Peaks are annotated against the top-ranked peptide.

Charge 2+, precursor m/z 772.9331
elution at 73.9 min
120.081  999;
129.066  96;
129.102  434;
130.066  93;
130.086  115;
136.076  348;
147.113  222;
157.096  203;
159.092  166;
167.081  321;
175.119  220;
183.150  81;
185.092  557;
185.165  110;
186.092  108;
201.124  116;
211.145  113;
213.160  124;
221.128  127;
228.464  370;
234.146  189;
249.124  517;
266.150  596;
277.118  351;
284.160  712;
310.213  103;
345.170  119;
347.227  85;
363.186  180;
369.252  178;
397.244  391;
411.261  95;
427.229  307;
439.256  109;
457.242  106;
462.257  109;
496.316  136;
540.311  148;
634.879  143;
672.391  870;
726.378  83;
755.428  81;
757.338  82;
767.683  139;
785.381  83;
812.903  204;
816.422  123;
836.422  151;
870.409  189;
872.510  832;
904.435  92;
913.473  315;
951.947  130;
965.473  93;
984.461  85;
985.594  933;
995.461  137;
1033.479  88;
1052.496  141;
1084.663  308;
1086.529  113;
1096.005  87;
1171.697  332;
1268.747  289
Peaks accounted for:
m/z 147.113: y1 +K
m/z 234.146: y2 +S
m/z 363.186: y3 +E
m/z 462.257: y4 +V
m/z 672.391: y6 +PL
m/z 872.510: y8 +VT
m/z 985.594: y9 +I
m/z 1084.663: y10 +V
m/z 1171.697: y11 +S
m/z 1268.747: y12 +P
m/z 634.879: y12(2+)
m/z 277.118: b2 +FE
m/z 129.102: y1-18
m/z 130.086: y1-17
m/z 755.428: y7-18
m/z 249.124: a2
m/z 157.096: internal PS-28
m/z 167.081: internal PS-18
m/z 183.150: internal PL-28
m/z 185.092: internal PS
m/z 185.165: internal VI-28
m/z 201.124: internal VT
m/z 211.145: internal PL
m/z 213.160: internal VI
m/z 266.150: internal PSV-18
m/z 284.160: internal PSV
m/z 310.213: internal PLV
m/z 397.244: internal PSVI
m/z 411.261: internal IVTP
m/z 439.256: internal PLVE
m/z 496.316: internal PSVIV
m/z 120.081: imm(F)
Top hit: FEPSVIVTPLVESK [firm]
Elemental formula: C72H117N15O22
Calculated monoisotopic mass: 1543.8498 Da
Matched intensity: 69%
Cleavages seen: 10 of 13
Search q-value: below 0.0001
Protein's organism: Homo sapiens
Observed mass: 1543.852 Da
Order not fixed by the main ion series: F1-E2, V7-T8, P9-L10

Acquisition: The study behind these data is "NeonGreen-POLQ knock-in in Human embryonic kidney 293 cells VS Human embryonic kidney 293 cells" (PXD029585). Organism(s): Homo sapiens. Experimental condition: strain: HEK-293T; material: nuclear extract; extract: mNeonGreen-Trap immunoprecipitation. The proteins were cleaved with trypsin. Fragment spectra were generated by HCD and measured on Orbitrap Exploris 480.